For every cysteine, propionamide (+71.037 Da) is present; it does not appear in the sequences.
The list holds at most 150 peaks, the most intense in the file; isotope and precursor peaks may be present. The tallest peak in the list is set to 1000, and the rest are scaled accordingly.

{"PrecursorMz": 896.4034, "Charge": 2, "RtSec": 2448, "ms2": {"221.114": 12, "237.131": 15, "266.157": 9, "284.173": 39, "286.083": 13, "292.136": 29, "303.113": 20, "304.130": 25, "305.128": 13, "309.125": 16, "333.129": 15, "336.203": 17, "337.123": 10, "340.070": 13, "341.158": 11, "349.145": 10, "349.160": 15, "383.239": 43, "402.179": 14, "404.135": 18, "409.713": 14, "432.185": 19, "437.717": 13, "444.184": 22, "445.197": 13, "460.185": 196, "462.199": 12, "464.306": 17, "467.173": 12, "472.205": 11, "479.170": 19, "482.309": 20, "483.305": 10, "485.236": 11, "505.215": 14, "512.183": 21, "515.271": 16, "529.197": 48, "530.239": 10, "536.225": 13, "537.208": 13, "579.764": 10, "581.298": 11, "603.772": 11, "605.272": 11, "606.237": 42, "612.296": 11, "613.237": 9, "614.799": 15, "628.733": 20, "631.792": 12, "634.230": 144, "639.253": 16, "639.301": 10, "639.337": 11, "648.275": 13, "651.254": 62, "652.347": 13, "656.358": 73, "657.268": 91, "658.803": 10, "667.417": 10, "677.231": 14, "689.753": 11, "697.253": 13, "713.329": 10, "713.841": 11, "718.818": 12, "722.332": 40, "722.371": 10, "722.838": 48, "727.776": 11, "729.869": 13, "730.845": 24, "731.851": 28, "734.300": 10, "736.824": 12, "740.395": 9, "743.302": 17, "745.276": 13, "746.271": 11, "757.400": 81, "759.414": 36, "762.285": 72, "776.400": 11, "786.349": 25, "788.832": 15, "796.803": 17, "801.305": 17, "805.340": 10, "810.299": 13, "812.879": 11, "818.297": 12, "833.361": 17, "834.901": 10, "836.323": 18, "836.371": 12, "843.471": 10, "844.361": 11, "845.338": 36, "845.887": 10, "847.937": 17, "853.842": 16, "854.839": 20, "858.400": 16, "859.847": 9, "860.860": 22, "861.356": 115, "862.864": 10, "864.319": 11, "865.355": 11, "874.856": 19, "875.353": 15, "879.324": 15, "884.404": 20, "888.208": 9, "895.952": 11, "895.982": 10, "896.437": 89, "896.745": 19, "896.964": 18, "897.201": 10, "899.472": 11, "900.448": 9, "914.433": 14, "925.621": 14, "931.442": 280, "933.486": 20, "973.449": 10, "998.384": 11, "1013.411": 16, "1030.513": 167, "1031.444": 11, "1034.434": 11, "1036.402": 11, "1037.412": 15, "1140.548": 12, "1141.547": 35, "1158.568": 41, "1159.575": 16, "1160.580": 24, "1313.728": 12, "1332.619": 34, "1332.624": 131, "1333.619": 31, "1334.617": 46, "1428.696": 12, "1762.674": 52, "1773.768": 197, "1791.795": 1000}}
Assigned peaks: 284.173 (y2), 304.130 (a3), 336.203 (int. VVH), 383.239 (y3), 402.179 (int. CQV), 432.185 (a4), 460.185 (b4), 482.309 (y4), 530.239 (int. QCQV), 606.237 (a5), 634.230 (b5), 639.337 (y5-17), 656.358 (y5), 722.332 (y11-17(2+)), 722.838 (y11-17(2+)+i), 730.845 (y11(2+)), 745.276 (b6-17), 757.400 (y6), 762.285 (b6), 833.361 (a7), 861.356 (b7), 914.433 (y7-17), 931.442 (y7), 1030.513 (y8), 1140.548 (y9-18), 1141.547 (y9-17), 1158.568 (y9), 1159.575 (y9+i), 1332.624 (y10), 1333.619 (y10+i), 1334.617 (y10+2i), 1791.795 (p)
Top candidate: [Gln->pyro-Glu]-QGYQCQVCTCVVHK
Certainty: 99%
Modified residues: cyclisation to pyroglutamate on the N-terminus
Molecular formula: C75H118N22O23S3
Order taken from the database: Q1-Y3, H13-K14

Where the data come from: Sample from Homo sapiens. Conditions of this sample: material: cerebral cortex; clinical group: Alzheimer disease; extract: sarkosyl-insoluble fraction. The proteins had been digested by trypsin. The instrument used was timsTOF Pro.